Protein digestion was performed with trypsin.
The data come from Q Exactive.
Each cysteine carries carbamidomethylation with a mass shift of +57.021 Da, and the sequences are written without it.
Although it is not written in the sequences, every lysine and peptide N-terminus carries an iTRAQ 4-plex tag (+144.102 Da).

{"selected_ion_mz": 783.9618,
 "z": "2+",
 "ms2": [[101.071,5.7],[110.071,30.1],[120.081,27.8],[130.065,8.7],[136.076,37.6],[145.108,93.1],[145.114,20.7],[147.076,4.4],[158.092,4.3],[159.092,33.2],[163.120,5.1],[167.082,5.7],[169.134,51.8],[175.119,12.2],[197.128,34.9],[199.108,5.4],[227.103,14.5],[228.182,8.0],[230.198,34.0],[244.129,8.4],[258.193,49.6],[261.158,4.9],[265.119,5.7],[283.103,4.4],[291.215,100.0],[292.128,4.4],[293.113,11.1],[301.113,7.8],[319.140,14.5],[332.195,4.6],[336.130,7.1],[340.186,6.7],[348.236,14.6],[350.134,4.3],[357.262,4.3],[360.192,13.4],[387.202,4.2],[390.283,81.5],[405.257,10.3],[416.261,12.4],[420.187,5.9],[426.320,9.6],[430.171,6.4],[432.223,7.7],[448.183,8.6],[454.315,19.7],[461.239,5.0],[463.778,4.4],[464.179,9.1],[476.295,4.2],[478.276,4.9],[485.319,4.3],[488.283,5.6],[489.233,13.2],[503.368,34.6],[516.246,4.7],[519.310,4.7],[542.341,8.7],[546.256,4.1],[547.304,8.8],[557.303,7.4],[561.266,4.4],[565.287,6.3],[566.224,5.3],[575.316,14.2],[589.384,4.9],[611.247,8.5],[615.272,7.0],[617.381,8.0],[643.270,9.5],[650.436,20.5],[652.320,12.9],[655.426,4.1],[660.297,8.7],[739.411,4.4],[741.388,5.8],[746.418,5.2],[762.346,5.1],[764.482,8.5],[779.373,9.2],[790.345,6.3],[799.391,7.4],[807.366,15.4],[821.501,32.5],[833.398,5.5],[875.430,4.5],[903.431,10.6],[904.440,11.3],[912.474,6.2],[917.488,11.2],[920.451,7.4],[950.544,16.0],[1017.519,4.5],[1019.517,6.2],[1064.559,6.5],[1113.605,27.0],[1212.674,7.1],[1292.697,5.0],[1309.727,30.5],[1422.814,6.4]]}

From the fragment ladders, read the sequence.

The precursor ion at m/z 783.9618 carries charge 2+, so its neutral mass is 1565.909 Da.

From the C-terminus, the y series, with water plus one proton (19.018) as its origin:
y1 291.215: +272.197 = K(+144.10)
y2 390.283: +99.068 = V
y3 503.368: +113.085 = L/I
y4 650.436: +147.068 = F
y5 764.482: +114.046 = N
y6 821.501: +57.019 = G
y7 950.544: +129.043 = E
y8 1113.605: +163.061 = Y
y9 1212.674: +99.069 = V
y10 1309.727: +97.053 = P
The gap from the last y ion to the whole peptide (MH+) is 257.19, which corresponds to L/I with the terminal +144.10

b series, reading in from the N-terminus, initial value a proton (1.007):
b1 258.193: +257.186 = L/I with the terminal +144.10
b3 454.315: +196.122 = a gap, perhaps P + V
b4 617.381: +163.066 = Y
b5 746.418: +129.037 = E
b7 917.488: +171.070 = a gap, perhaps G + N
b8 1064.559: +147.071 = F
Interval from the last b ion to the full peptide (MH+ less H2O): 484.35 = a stretch that the mass alone does not identify

The sequence assigned to this spectrum is LPVYEGNFIVK, and its computed mass is 1565.906 Da. The ladders do not distinguish L from I.

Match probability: 0.99
Peaks accounted for: {"291.215": "y1+", "390.283": "y2+", "503.368": "y3+", "650.436": "y4+", "764.482": "y5+", "821.501": "y6+", "950.544": "y7+", "1113.605": "y8+", "557.303": "y8++", "1212.674": "y9+", "1309.727": "y10+", "258.193": "b1+", "454.315": "b3+", "617.381": "b4+", "746.418": "b5+", "917.488": "b7+", "1064.559": "b8+", "1292.697": "y10-NH3+", "230.198": "a1+", "426.320": "a3+", "589.384": "a4+", "169.134": "int PV-CO", "197.128": "int PV", "261.158": "int FI", "265.119": "int YE-CO", "283.103": "int EGN-H2O", "293.113": "int YE", "301.113": "int EGN", "319.140": "int GNF", "350.134": "int YEG", "360.192": "int PVY", "432.223": "int GNFI", "448.183": "int EGNF", "464.179": "int YEGN", "489.233": "int PVYE", "546.256": "int PVYEG", "660.297": "int PVYEGN", "120.081": "imm. F", "136.076": "imm. Y", "145.108": "whole tag"}